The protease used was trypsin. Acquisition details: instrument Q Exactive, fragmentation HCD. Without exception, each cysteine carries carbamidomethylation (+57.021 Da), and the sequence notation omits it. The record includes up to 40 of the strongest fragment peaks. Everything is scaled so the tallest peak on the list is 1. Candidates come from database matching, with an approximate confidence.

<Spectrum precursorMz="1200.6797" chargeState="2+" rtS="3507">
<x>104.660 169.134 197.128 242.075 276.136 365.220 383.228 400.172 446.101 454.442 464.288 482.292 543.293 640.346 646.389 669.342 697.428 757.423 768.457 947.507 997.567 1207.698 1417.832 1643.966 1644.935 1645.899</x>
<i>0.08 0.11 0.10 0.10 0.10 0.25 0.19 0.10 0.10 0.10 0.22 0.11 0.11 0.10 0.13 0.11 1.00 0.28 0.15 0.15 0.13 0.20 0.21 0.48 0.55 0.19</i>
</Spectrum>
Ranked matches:
1) VPVSVFQPEPLPLTGAAPPALTAK (prob. 90%)
PTMs: none
Matched intensity: 66%
Bond coverage: 9 of 23
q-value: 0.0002
Precursor neutral mass: 2399.345 Da
Order not fixed by the main ion series: V1-P2, V3-S4, F6-Q7, P8-E9, P10-L11, P12-L13, T14-A16, P18-K24
Assignments: 169.134 a2, 197.128 b2, 276.136 int(FQ), 365.220 b4-18, 383.228 b4, 464.288 b5-18, 482.292 b5, 697.428 y7, 757.423 b7, 768.457 y8, 997.567 y11, 1207.698 y13, 1417.832 y15, 1643.966 y17